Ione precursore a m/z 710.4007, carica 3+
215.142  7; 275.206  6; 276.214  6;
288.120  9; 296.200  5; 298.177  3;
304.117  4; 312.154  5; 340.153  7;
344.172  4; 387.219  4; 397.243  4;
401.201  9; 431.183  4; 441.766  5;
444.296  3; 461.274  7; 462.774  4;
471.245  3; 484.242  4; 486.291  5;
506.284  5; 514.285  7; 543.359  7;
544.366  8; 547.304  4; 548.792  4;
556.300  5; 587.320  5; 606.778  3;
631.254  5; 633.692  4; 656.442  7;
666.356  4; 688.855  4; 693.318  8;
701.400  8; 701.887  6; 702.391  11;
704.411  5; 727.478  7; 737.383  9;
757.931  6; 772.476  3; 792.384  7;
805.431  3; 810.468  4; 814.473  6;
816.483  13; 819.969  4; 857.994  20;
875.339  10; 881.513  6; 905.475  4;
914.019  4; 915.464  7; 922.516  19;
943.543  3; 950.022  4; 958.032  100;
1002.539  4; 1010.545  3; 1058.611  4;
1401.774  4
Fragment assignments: y2 275.206 | y4 461.274 | y7 816.483 | y9 1058.611 | y12 1401.774 | y12^2 701.400 | y13^2 757.931 | y14^2 814.473 | y15^2 857.994 | y16^2 922.516 | y17^2 958.032 | b2 215.142 | y16-17^2 914.019 | b5-18 484.242 | precursor-18^3 704.411 | AES internal 288.120 | IAES internal 401.201
Peptide call: TIAESLITLEEILEIADKK
Reliability: 99%
Other candidates: none close
Modified residues: none; Chemical formula: C95H165N21O33; Precursor error: -3.6 ppm; Explained intensity: 49%; Order taken from the database: T1-I2, T8-E10, E11-I12, L13-I15, A16-D17

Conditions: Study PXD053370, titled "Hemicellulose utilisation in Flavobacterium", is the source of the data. Sample source (organism): Flavobacterium sp. F52. Cultures harvested at mid-late growth, lysed by boiling in LDS buffer, single SDS-PAGE gel band excised, reduced/alkylated, trypsin digested; nanoLC-ESI-MS/MS on Orbitrap Fusion, 60 min gradient, 25 cm column; MaxQuant LFQ. Recorded for this sample: strain: DSM2064 (UW101); material: whole cells; medium: minimal A medium with glucose. Proteolysis was carried out with trypsin. Instrument = Orbitrap Fusion.